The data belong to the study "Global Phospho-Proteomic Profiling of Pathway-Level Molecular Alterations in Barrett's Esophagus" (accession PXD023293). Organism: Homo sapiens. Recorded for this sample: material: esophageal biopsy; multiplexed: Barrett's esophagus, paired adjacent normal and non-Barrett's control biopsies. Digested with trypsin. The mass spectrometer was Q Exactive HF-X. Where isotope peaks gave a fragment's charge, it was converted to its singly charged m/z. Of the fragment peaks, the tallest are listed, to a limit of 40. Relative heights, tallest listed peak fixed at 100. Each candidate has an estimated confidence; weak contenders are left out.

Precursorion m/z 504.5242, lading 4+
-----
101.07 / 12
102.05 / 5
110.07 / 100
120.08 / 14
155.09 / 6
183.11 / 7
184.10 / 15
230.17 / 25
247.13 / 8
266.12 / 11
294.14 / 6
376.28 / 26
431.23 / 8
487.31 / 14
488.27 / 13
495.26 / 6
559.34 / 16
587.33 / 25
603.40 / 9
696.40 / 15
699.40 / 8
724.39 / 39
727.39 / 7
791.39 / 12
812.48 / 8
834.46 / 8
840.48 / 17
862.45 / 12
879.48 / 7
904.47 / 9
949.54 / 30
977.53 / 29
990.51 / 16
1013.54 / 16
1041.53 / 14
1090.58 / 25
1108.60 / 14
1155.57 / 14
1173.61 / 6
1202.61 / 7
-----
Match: [+229.1629]-RM[+15.9949]EELHNQEVQK[+229.1629]
Confidence: 99%
Chemical formula: C79[13C]8H145N23[15N]2O27S; Precursor mass error: +0.3 ppm; Cleavages seen: 6 of 11; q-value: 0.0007; Taxon: Homo sapiens; Measured neutral mass: 2014.068 Da; Order not shown by the fragments: R1-E4, Q8-E9, V10-Q11
Marked peaks: 101.07 (imm. Q), 102.05 (imm. E), 110.07 (imm. H), 230.17 (whole tag), 376.28 (y1), 487.31 (y2-17), 603.40 (y3), 727.39 (b4-64), 791.39 (b4), 840.48 (b5-64), 904.47 (b5), 977.53 (b6-64), 1013.54 (a6), 1041.53 (b6), 1155.57 (b7)